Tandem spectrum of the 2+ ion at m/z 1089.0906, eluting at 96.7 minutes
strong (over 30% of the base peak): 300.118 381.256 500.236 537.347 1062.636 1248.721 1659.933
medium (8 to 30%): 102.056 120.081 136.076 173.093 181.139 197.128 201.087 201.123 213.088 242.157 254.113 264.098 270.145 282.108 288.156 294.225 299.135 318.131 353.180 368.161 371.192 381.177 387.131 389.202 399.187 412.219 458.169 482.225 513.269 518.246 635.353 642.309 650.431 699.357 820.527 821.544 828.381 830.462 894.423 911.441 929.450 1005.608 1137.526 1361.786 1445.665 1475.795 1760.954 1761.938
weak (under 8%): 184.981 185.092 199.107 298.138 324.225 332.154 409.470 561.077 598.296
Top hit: ETSVTPSNLWGGQGLLGVSIR[Label:13C(6)] (99%)
Elemental formula: C89[13C]6H155N27O31 | Calculated monoisotopic mass: 2176.1584 Da | Precursor error: +3.8 ppm | Bond coverage: 13 of 20 | Source protein: Golgi reassembly-stacking protein 2 (GORASP2, Q9H8Y8) | Residues: 81-101 | Protein's organism: Homo sapiens | Precursor neutral mass: 2176.167 Da | Residues the ladder does not order: E1-S3, P6-N8, G12-Q13, G14-L15, G17-V18
Matched peaks:
102.06,a1
181.14,y1
185.09,int. PS
199.11,int. TP
201.12,int. VT
213.09,b2-H2O
270.15,int. TSV-H2O
288.16,int. TSV
294.23,y2
299.14,int. PSN
300.12,b3-H2O
318.13,b3
381.26,y3
389.20,int. TSVT
399.19,b4-H2O
412.22,int. PSNL
500.24,b5-H2O
518.25,b5
537.35,y5
598.30,int. PSNLW
650.43,y6
820.53,y8
830.46,y16++
911.44,b9-H2O
929.45,b9
1005.61,y10
1062.64,y11
1248.72,y12
1361.79,y13
1659.93,y16
1760.95,y17

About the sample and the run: The specimen is from Homo sapiens. Conditions of this sample: strain: SNU-1; material: cells; health: stomach cancer; fraction: fraction 7. enzyme=trypsin. Fragment spectra were generated by HCD and measured on Q Exactive.